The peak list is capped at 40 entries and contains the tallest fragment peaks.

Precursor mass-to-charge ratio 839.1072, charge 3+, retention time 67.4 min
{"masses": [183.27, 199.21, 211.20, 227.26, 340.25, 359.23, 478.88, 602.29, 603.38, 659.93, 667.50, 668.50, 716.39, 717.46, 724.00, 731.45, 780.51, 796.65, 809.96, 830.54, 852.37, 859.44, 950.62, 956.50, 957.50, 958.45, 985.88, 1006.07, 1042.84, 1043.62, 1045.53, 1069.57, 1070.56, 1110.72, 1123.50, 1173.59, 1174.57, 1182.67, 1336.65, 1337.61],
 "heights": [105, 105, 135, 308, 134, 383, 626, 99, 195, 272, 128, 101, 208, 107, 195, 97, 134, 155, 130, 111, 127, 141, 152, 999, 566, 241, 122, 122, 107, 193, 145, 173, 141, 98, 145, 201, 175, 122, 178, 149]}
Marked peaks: 859.44: y9, 956.50: y10, 478.88: y10++, 1069.57: y11, 1182.67: y12, 809.96: y16++, 796.65: y24+++, 1123.50: b12, 667.50: b14++, 724.00: b15++, 780.51: b16++, 950.62: y19-H2O++, 340.25: a5, 957.50: y10 13C, 1070.56: y11 13C
Best match: GAPAADDDKGPQPLLLPPSTALDGAK, probability 60%
Precursor neutral mass: 2514.300 Da

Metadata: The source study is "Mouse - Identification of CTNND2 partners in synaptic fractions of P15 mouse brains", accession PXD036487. Material from Mus musculus was analysed. Digestion of the proteins employed trypsin. The mass spectrometer used was Orbitrap Fusion, with HCD as the fragmentation method. Fragment masses are of low resolution, good to about 0.5 m/z.